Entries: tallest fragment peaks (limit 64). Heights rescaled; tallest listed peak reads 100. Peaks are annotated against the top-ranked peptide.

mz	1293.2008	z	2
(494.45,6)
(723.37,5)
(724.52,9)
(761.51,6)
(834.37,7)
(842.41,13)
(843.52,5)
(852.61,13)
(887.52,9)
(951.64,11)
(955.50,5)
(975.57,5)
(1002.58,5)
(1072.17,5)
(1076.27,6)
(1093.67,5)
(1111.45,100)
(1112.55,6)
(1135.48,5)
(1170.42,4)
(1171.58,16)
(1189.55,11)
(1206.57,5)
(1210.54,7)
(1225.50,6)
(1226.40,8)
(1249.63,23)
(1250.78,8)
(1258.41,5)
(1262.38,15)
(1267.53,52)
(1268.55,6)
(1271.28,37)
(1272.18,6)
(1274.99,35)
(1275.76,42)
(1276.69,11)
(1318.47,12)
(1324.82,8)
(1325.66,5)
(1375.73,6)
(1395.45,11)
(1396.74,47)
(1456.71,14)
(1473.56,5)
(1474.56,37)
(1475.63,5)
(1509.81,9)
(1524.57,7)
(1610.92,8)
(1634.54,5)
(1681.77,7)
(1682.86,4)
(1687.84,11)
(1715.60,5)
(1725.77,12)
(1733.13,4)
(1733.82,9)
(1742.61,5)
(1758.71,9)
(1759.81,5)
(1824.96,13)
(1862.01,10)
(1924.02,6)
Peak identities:
852.61 → y8
951.64 → y9
1249.63 → y24 2+
1733.82 → b17
834.37 → y8-H2O
Best candidate: STTIIQTVSPPSPPLDVHATPLASR (tentative, 60%)

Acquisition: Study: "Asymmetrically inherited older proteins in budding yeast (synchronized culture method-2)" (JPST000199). Taxon: Saccharomyces cerevisiae. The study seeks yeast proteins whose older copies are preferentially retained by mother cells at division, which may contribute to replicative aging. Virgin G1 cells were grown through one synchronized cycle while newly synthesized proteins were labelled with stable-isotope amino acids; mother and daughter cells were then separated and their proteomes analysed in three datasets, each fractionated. Recorded for this sample: run type: fraction series; material: daughter cells; time: one synchronized cell cycle from virgin G1 cells; fraction: 1. The sample was digested using trypsin. The instrument used was LTQ Orbitrap. Fragment tolerance: 0.5 m/z.